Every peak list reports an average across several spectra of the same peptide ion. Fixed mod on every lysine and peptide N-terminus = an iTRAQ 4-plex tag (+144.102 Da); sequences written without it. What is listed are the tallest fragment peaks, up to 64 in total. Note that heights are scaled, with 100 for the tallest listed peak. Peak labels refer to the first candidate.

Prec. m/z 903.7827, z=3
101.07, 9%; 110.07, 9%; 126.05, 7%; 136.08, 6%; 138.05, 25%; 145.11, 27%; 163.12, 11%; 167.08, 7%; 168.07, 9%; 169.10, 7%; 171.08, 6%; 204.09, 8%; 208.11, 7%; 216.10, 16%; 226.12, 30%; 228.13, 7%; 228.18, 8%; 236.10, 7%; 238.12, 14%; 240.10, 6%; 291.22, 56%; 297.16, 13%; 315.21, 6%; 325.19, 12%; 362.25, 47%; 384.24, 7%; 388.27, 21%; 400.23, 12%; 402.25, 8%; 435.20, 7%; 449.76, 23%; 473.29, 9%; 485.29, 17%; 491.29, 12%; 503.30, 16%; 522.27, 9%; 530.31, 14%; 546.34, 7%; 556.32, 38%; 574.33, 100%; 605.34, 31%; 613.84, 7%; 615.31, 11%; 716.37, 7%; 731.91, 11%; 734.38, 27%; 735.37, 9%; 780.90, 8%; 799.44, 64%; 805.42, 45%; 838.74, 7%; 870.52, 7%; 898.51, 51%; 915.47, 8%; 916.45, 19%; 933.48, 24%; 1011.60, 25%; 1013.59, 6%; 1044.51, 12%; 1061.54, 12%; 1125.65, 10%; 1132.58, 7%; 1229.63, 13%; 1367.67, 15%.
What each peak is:
mz,ion
101.07,imm Q
145.11,whole tag
169.10,int. AP
216.10,int. NT
226.12,int. PQ
228.13,int. QV
291.22,y1
297.16,int. APQ
315.21,b2
325.19,int. PQV
362.25,y2
384.24,b3-H2O
402.25,b3
473.29,y3-H2O
485.29,b4-H2O
491.29,y3
503.30,b4
522.27,y8-H2O(2+)
546.34,a5
556.32,b5-H2O
574.33,b5
605.34,y4
615.31,y10(2+)
716.37,y5-H2O
734.38,y5
735.37,y5 M+1
799.44,b7
805.42,y6
870.52,a8
898.51,b8
915.47,y7-H2O
916.45,y7-NH3
933.48,y7
1011.60,b9
1044.51,y8-NH3
1061.54,y8
1125.65,b10
1132.58,y9
1229.63,y10
Likeliest peptide: LGSTAPQVLNTSS[Phospho]PAQQAENEAK
Reliability: leaning, 80%
Not ruled out: LGSTAPQVLNTS[Phospho]SPAQQAENEAK (doubtful, 15%)
Source protein: NSFL1 cofactor p47 (Nsfl1c, Q9CZ44)

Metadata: The sample comes from Mus musculus. Ion dissociation was performed by HCD.